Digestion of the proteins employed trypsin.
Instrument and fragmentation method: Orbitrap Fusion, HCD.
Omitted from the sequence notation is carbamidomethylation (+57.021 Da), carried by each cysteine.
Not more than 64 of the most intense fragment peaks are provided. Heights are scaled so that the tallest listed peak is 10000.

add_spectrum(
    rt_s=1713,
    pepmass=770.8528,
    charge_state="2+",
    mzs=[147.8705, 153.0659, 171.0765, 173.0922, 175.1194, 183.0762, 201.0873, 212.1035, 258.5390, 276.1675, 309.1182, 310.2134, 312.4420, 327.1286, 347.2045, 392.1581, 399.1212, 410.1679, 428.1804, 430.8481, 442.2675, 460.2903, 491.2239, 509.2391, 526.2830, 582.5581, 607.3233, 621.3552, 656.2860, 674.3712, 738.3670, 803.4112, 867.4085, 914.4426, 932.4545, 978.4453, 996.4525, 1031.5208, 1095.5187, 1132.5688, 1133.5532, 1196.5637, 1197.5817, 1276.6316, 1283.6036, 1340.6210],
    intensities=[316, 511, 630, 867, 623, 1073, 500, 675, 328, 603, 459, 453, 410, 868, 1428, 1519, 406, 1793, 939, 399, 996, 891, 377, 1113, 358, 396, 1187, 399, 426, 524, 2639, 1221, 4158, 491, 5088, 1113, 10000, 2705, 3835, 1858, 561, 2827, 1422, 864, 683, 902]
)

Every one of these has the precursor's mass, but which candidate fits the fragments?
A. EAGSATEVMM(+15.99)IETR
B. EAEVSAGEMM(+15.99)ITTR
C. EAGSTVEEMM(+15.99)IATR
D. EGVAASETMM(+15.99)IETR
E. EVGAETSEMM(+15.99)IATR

EAGSTVEEMM(+15.99)IATR, choice C. Number of matched b and y ions: 6 for A, 4 for B, 13 for C, 2 for D and 7 for E.

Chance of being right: 95%
Identified fragments: {"y1": 175.12, "y2": 276.17, "y3": 347.20, "y4": 460.29, "y5": 607.32, "y6": 738.37, "y7": 867.41, "y8": 996.45, "y9": 1095.52, "y10": 1196.56, "y11": 1283.60, "y12": 1340.62, "b2": 201.09, "y6-64": 674.37, "y7-64": 803.41, "y8-64": 932.45, "y8-18": 978.45, "y9-64": 1031.52, "y10-64": 1132.57, "y12-64": 1276.63, "b2-18": 183.08, "b4-18": 327.13, "b5-18": 428.18, "b7-18": 656.29, "a2": 173.09}